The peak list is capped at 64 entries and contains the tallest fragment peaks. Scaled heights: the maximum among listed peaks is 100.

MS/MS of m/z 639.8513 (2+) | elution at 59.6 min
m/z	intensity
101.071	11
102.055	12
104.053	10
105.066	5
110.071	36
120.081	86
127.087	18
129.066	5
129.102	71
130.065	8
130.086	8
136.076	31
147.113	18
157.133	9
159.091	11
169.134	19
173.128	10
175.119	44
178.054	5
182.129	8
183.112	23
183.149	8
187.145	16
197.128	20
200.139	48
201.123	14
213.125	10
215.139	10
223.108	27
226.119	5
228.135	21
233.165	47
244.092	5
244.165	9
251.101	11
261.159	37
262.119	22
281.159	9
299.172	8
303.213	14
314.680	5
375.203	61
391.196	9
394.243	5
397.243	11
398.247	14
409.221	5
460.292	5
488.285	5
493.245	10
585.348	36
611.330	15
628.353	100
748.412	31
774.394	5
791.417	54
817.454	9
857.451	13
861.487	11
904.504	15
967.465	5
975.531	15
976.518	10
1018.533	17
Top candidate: LFNIYPQK(+43.01)GR (probable, 90%)
Modifications: carbamylation on K8 | Molecular formula: C59H91N17O15 | Theoretical neutral mass: 1277.6881 Da | Share of listed intensity explained: 54% | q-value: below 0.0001 | From protein: dihydropyrimidinase (DPMN_006551, A0A9D4MVN4) | Species: Dreissena polymorpha | Neutral mass: 1277.688 Da | Stretches of unproven order: L1-F2, Q7-G9
Fragment assignments: 175.119 is y_1 | 628.353 is y_5 | 314.680 is y_5²⁺ | 791.417 is y_6 | 904.504 is y_7 | 1018.533 is y_8 | 261.159 is b_2 | 375.203 is b_3 | 488.285 is b_4 | 748.412 is b_6 | 611.330 is y_5-NH3 | 774.394 is y_6-NH3 | 233.165 is a_2 | 460.292 is a_4 | 200.139 is internal NI-CO | 226.119 is internal PQ | 228.135 is internal NI | 262.119 is internal FN | 391.196 is internal NIY | 101.071 is immonium Q | 120.081 is immonium F | 136.076 is immonium Y

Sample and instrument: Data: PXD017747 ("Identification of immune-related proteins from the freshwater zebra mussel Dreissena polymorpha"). Sampled organism(s): Dreissena polymorpha. For digestion, trypsin was used. MS instrument: Q Exactive HF.